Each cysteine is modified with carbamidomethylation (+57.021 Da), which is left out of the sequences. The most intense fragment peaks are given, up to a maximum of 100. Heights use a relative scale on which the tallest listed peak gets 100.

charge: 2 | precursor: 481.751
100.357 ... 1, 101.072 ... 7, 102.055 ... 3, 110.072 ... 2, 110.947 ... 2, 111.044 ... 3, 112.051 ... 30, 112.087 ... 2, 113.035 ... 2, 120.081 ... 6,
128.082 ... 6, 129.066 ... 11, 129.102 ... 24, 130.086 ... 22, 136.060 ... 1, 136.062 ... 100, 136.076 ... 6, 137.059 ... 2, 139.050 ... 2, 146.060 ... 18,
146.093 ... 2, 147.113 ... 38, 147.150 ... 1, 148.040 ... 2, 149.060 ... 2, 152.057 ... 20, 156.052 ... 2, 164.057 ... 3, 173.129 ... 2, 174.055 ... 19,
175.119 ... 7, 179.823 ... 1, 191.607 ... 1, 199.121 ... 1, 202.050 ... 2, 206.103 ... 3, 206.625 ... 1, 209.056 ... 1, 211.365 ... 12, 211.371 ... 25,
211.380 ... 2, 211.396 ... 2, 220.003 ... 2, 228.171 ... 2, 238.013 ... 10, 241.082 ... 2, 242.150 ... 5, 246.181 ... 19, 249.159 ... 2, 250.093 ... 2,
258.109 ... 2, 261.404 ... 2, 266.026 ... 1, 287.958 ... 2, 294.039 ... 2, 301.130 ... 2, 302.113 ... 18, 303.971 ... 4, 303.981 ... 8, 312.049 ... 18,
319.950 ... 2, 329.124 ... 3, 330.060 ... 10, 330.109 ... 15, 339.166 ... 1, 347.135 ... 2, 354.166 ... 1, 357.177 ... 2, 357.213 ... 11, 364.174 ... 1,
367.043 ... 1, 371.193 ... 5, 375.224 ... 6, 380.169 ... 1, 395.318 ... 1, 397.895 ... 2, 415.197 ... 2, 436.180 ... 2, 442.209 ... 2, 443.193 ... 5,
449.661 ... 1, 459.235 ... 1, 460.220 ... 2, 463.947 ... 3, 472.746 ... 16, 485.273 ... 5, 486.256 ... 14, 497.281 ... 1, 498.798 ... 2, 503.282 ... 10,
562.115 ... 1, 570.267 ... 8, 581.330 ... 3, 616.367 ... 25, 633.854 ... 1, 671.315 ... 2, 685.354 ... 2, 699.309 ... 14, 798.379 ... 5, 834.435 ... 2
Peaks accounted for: 101.072 (a1+) | 102.055 (imm(E)) | 129.102 (y1-H2O+) | 130.086 (y1-NH3+) | 147.113 (y1+) | 228.171 (y2-H2O+) | 246.181 (y2+) | 329.124 (b2-H2O+) | 330.109 (b2-NH3+) | 339.166 (int(QEV-H2O)) | 347.135 (b2+) | 357.177 (int(QEV)) | 357.213 (y3-H2O+) | 371.193 (int(LQE)) | 375.224 (y3+) | 442.209 (b3-H2O+) | 443.193 (b3-NH3+) | 460.220 (b3+) | 472.746 (precursor-H2O++) | 485.273 (y4-H2O+) | 486.256 (y4-NH3+) | 503.282 (y4+) | 570.267 (b4-H2O+) | 616.367 (y5+) | 699.309 (b5-H2O+) | 798.379 (b6-H2O+) | 834.435 (y6+)
Peptide matches:
* QW(diox)LQEVK 90%
Modifications: dioxidation on W2; Bonds covered: 6 of 6; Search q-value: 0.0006; Protein: Aspartate aminotransferase, mitochondrial (Got2, P05202); Position in protein: 339-345; Neutral mass: 961.487 Da; Order taken from the database: none

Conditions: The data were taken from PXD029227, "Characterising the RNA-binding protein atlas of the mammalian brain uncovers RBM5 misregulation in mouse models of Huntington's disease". Material from Mus musculus was analysed. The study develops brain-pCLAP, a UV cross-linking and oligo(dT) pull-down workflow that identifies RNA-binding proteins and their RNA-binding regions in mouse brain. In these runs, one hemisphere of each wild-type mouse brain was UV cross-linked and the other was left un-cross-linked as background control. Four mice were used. Proteins were cut into peptides with trypsin. The data were collected using HCD fragmentation.